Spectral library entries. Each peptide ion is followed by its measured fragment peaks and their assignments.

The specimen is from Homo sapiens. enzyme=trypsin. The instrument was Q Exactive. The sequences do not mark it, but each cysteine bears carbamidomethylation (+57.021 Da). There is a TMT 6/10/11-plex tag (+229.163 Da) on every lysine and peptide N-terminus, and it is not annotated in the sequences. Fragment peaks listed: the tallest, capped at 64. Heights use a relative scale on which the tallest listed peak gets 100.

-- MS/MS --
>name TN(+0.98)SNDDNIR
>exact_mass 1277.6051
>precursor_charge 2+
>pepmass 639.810
#m/z (Th)	Rel. Int. [%]	ion
110.071	11
112.087	10	imm(R-NH3)
115.086	9
116.070	11
132.069	5
136.075	11
138.054	9
144.065	7
147.112	13
156.113	4
157.060	5
158.092	18	y1-NH3
175.118	65	y1
175.155	8
176.159	15
185.055	6
186.075	5
188.159	24
200.139	11
210.025	18
212.040	5
230.076	9	ND internal
230.169	100	tag ion
244.165	8
248.180	7
258.144	10
271.176	6	y2-NH3
276.154	5
287.135	4
287.191	6
288.202	7	y2
303.221	12	a1
331.216	23	b1
345.196	4
349.227	23
359.209	7
368.192	5
374.259	11
376.275	9
385.219	12	y3-NH3
402.218	5
402.244	53	y3
446.243	73	b2
473.328	7
517.271	30	y4
533.275	9	b3
581.292	6
604.356	12
621.363	5
622.369	8
632.304	13	y5
647.317	6	b4
718.400	5
762.345	12	b5
816.349	6	y7-NH3
833.371	50	y7
859.362	6	b6-H2O
877.371	16	b6
948.394	12	y8
963.418	4	a7
991.416	9	b7
1103.484	6
1120.501	9
1121.494	17
Probability: 99%